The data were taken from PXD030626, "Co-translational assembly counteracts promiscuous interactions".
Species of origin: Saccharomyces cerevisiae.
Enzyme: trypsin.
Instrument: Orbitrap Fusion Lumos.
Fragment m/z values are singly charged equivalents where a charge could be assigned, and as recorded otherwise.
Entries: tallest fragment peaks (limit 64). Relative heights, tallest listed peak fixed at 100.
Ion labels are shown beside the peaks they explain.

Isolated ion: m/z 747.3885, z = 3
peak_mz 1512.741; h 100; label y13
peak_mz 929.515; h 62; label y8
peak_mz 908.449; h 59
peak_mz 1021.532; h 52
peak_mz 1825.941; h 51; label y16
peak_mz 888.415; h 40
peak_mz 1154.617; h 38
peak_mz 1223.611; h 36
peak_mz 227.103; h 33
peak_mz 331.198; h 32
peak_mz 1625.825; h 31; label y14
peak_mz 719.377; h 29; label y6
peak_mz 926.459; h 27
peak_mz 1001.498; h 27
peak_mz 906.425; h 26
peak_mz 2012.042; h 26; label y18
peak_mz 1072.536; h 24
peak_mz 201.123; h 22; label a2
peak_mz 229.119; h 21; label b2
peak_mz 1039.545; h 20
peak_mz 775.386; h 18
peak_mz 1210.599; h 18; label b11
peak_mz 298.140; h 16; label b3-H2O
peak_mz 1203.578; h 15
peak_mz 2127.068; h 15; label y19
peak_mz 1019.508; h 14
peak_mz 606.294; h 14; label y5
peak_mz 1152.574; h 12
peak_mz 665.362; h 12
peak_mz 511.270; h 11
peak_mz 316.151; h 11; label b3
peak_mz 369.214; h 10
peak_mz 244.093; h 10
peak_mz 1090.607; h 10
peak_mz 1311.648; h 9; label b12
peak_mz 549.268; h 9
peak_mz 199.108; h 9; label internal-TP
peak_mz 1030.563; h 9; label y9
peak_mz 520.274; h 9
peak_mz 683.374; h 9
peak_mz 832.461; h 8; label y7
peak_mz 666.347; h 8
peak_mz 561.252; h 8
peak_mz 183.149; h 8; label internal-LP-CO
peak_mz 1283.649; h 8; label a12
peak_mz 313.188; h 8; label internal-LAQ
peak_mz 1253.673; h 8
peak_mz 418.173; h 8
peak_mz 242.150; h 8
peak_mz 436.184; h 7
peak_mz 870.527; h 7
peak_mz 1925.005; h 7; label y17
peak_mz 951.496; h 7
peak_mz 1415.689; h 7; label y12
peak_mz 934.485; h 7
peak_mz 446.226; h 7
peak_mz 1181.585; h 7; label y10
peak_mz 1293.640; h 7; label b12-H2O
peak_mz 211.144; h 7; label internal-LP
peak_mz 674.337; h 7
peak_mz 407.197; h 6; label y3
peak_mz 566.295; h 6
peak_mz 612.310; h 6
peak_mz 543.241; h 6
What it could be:
1) LDSVSILPSFETPILAQMEK, carrying a sodium ion in place of a proton (+21.982 Da) at an undetermined site - probable
Protein: Urea amidolyase (DUR1,2, P32528) | Taxon: Saccharomyces cerevisiae | Precursor neutral mass: 2239.144 Da